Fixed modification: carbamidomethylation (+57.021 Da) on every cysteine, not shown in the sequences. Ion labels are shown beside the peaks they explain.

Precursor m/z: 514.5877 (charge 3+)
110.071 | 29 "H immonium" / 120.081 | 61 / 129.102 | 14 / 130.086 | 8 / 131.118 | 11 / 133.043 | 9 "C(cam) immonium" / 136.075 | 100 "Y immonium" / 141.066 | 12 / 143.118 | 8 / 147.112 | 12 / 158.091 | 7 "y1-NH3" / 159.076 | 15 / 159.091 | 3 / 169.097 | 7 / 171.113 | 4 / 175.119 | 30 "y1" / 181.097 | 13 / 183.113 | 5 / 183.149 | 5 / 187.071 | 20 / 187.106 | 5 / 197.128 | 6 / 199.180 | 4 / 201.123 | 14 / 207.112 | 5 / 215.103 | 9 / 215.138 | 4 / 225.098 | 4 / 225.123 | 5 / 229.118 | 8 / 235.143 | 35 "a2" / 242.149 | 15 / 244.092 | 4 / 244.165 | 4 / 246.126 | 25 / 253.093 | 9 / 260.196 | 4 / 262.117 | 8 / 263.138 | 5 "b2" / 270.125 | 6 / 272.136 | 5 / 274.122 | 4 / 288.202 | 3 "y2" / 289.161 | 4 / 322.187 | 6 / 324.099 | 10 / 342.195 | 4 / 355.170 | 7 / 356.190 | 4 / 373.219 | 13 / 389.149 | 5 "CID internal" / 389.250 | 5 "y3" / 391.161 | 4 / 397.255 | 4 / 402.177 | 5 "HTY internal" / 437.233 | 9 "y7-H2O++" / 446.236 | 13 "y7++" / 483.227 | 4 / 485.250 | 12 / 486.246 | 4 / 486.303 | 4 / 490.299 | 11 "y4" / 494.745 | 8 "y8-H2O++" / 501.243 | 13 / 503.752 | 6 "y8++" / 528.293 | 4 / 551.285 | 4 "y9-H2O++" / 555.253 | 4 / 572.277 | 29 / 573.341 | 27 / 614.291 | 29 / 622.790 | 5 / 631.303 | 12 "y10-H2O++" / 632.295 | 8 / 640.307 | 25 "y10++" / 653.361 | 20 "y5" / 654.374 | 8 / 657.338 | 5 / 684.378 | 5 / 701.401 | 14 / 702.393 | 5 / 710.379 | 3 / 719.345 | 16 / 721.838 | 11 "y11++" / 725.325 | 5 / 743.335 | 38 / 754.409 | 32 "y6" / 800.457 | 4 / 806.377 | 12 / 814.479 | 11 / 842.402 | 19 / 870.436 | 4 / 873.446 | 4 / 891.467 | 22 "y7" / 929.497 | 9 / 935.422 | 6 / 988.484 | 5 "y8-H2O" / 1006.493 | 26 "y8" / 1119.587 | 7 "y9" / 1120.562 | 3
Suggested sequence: VYCIDHTYTTIR
Probability correct: 99%
Alternative assignments: nothing close
Chemical formula: C68H104N18O21S | Precursor error: +4.4 ppm | Matched intensity: 38% | Cleavages seen: 11 of 11 | From protein: Rap guanine nucleotide exchange factor 4 (Rapgef4, Q9EQZ6) | Location: 674-685 | Organism: Mus musculus

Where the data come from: Species: Mus musculus. Recorded for this sample: genotype: wild type. Protease for the digest: trypsin. Instrument and fragmentation method: Q Exactive Plus, HCD.